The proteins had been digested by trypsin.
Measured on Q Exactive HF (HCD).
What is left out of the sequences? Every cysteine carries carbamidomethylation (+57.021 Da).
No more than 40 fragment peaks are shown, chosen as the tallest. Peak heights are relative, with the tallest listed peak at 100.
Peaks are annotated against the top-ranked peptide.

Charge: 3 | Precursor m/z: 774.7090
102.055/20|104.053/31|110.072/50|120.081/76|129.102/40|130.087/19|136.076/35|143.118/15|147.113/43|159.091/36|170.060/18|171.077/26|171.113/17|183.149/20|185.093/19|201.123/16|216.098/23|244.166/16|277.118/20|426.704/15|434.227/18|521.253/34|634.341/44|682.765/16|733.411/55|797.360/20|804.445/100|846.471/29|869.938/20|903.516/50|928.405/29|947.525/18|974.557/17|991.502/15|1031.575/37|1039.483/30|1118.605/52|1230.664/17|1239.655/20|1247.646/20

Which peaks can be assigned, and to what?
147.113 y1, 434.227 y4, 521.253 y5, 634.341 y6, 733.411 y7, 804.445 y8, 903.516 y9, 974.557 y10, 1031.575 y11, 1118.605 y12, 1247.646 y13, 797.360 b6, 928.405 b7, 129.102 y1-18, 130.087 y1-17, 143.118 internal AV-28, 171.113 internal AV, 201.123 internal LS, 216.098 internal SGA, 277.118 internal FE, 102.055 Imm-E, 104.053 Imm-M, 110.072 Imm-H, 120.081 Imm-F

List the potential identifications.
{"HKEECLMFESGAVAVLSSAEK": "very high, 99%"}

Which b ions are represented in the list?
b6 and b7.

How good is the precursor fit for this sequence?
Theoretical m/z 774.7083; mass error +0.9 ppm.

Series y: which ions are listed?
y1, y4, y5, y6, y7, y8, y9, y10, y11, y12 and y13.